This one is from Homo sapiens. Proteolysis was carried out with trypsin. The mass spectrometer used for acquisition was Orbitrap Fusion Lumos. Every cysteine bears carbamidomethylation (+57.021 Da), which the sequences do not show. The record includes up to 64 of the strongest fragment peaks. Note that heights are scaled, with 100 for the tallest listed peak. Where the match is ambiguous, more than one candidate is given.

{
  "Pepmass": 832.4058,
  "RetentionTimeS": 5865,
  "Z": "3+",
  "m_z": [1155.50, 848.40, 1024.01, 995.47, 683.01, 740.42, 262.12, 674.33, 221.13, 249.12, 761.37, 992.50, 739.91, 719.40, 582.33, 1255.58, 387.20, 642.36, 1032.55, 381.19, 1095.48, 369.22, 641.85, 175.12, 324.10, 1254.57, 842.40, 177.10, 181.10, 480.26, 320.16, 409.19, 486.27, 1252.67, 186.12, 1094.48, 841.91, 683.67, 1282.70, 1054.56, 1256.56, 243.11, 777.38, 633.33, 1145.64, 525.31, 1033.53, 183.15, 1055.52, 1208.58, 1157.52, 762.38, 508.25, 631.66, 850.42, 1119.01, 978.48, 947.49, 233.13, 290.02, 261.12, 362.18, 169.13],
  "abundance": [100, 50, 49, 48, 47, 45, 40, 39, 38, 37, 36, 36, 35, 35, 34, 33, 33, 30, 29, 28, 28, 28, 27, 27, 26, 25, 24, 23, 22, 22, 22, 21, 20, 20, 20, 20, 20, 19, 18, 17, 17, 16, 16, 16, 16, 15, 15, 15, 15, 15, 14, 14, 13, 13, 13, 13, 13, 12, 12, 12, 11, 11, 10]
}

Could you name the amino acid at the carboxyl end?
That is arginine (R).

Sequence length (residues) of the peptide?
The peptide has 23 residues.

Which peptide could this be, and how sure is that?
TFAEPGPISNNDFLCIHGGVPPR
P(correct): 99%

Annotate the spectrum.
y19²⁺ = 1024.01 | a2 = 221.13 | b2 = 249.12 | y9 = 992.50 | y7 = 719.40 | y6 = 582.33 | y3 = 369.22 | y1 = 175.12 | b3 = 320.16 | y11 = 1252.67 | y15²⁺ = 841.91 | y5 = 525.31
Likely co-fragmented peptide: GFGFVCFSSPEEATK [z=2] - b3 = 262.12 | b4 = 409.19 | y6 = 674.33 | y7 = 761.37 | y8 = 848.40 | y9 = 995.47 | y10 = 1155.50 | y11 = 1254.57